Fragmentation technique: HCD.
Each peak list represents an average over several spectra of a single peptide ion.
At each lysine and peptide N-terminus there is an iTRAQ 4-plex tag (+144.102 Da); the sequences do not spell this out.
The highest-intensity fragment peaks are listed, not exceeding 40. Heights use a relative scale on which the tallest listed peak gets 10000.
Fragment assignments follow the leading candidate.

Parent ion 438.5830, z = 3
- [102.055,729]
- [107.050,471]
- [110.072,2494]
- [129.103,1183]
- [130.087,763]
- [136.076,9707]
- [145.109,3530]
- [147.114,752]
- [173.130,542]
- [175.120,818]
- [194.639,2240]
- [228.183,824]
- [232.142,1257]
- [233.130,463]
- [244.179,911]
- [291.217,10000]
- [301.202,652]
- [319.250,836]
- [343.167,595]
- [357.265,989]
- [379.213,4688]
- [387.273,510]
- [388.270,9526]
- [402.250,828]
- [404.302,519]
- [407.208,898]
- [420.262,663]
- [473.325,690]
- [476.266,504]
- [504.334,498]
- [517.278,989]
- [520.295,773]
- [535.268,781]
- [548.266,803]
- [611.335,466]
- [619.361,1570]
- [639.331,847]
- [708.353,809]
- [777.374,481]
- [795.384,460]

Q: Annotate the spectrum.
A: 136.076 (immonium Y), 145.109 (cleaved tag), 194.639 (y2++), 232.142 (b1), 291.217 (y1), 379.213 (b2), 388.270 (y2), 476.266 (b3), 611.335 (a4), 639.331 (b4), 708.353 (b5-H2O), 795.384 (b6-H2O)

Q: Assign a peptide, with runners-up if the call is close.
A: SFPYSSLPK
Match confidence: very high

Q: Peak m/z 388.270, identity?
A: m/z 388.270 is y2: the last 2 residues (PK), charge 1+.

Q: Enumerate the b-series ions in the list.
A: b1, b2, b3 and b4.

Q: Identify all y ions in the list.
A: y1 and y2.